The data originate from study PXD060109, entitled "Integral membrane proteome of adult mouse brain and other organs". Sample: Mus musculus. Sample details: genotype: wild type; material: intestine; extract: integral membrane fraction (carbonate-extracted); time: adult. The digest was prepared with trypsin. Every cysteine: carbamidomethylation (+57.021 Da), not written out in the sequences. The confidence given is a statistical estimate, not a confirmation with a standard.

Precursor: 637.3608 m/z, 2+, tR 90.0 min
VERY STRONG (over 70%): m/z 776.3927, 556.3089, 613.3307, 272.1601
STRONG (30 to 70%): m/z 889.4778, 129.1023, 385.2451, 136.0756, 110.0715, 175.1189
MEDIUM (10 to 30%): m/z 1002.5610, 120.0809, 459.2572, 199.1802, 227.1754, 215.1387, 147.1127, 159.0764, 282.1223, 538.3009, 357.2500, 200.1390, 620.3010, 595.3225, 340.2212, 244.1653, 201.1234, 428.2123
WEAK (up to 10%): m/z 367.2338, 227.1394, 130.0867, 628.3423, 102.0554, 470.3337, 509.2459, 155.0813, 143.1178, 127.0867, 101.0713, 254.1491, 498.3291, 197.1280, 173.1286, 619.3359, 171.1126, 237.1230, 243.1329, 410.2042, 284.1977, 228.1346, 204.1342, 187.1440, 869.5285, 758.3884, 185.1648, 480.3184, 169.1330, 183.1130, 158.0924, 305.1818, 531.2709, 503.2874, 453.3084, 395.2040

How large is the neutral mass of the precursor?
M = (m/z − 1.00728) × 2 = 1272.707 Da.

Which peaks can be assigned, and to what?
127.09 GP-CO internal, 129.10 y1-H2O, 130.09 y1-NH3, 136.08 imm. Y, 143.12 GI-CO internal, 147.11 y1, 155.08 GP internal, 159.08 b2, 171.11 GI internal, 199.18 IL-CO internal, 204.13 y2, 227.18 IL internal, 244.17 a3, 254.15 b3-H2O, 272.16 b3, 284.20 GIL internal, 305.18 y3, 357.25 a4, 367.23 b4-H2O, 385.25 b4, 410.20 PPGTG internal, 459.26 y5, 470.33 a5, 480.32 b5-H2O, 498.33 b5, 538.30 y6-H2O, 556.31 y6, 595.32 y7-H2O, 613.33 y7, 758.39 y8-H2O, 776.39 y8, 889.48 y9, 1002.56 y10

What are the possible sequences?
  TGILLYGPPGTGK, probability 0.99